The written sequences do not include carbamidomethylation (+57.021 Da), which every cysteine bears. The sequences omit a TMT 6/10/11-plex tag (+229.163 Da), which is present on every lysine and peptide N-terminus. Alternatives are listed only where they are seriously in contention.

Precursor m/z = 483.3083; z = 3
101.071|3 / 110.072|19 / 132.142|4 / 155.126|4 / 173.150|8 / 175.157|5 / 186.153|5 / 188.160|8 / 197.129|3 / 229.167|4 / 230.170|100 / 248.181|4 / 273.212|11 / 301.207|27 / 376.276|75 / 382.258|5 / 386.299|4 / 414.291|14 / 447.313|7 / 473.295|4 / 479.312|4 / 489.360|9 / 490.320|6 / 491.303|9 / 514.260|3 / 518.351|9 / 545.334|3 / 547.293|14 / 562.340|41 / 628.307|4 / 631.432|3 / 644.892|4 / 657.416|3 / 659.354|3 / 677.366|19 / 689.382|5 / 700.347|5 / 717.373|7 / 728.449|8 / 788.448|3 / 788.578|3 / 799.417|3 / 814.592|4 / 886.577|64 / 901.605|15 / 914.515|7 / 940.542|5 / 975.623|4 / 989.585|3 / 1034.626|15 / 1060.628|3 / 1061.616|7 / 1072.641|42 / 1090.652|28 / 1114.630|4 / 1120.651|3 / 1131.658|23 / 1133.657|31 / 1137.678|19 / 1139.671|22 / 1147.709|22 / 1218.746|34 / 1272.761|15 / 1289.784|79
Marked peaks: {"230.170": "cleaved tag", "376.276": "y1", "886.577": "b4", "1072.641": "b6", "562.340": "y3", "301.207": "b1", "1147.709": "y6", "677.366": "y4", "1034.626": "y5", "414.291": "b2", "273.212": "a1", "491.303": "y2", "386.299": "a2", "479.312": "b5^2", "473.295": "y2-H2O", "657.416": "internal IKDA", "659.354": "y4-H2O"}
What it could be:
  AIKDADK (0.99)
PTMs: only the fixed ones
Formula: C56[13C]12H117N12[15N]3O18
Precursor error: +1.1 ppm
Cleavages seen: 6 of 6
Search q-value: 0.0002
Order taken from the database: none

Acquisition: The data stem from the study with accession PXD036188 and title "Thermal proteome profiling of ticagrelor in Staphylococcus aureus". The sample was prepared from Staphylococcus aureus. Sample details: tmt mix: ticagrelor doses and temperatures (2D thermal proteome profiling). Cleaved with trypsin. Spectra were acquired on Q Exactive.